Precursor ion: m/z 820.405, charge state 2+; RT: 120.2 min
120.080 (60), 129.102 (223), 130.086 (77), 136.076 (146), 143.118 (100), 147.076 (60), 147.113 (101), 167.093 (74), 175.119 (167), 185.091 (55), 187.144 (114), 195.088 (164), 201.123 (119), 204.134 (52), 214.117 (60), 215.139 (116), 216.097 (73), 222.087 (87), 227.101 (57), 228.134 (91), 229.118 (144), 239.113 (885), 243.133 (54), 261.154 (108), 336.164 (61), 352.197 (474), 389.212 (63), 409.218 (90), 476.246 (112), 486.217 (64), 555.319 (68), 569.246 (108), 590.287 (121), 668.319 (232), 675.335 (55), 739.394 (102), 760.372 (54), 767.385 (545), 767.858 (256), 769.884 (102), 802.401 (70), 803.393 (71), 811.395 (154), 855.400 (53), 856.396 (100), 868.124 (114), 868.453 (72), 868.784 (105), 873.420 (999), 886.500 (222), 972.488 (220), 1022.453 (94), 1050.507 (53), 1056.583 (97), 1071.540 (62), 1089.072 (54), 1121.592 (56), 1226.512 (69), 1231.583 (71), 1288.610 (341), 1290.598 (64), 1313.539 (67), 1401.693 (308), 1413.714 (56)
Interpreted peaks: y1-H2O = 129.102, y1-NH3 = 130.086, y1 = 147.113, internal-SGA = 216.097, b2 = 239.113, y2 = 261.154, b3 = 352.197, y4 = 389.212, b4 = 409.218, y5 = 476.246, b5 = 569.246, y6 = 590.287, b6 = 668.319, a7 = 739.394, b7 = 767.385, y14 2+ = 769.884, parent-H2O 2+ = 811.395, y8-H2O = 855.400, y8-NH3 = 856.396, y8 = 873.420, y9 = 972.488, b9 = 1050.507, y11 = 1231.583, y12 = 1288.610, b12-H2O = 1290.598, y13 = 1401.693
Best hit: THLGC(+57.02)VVPWNSGANK (99%)
Mods: carbamidomethylation on C5 | Formula: C71H110N22O21S | Share of listed intensity explained: 62% | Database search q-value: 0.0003 | Neutral mass: 1638.795 Da | Order not fixed by the main ion series: P8-W9, G12-A13

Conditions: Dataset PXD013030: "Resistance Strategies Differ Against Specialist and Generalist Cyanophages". Sample details: organism: Synechococcus; treatment: cyanophage infection. Enzyme used for proteolysis: trypsin. Fragmentation: HCD; instrument: Q Exactive.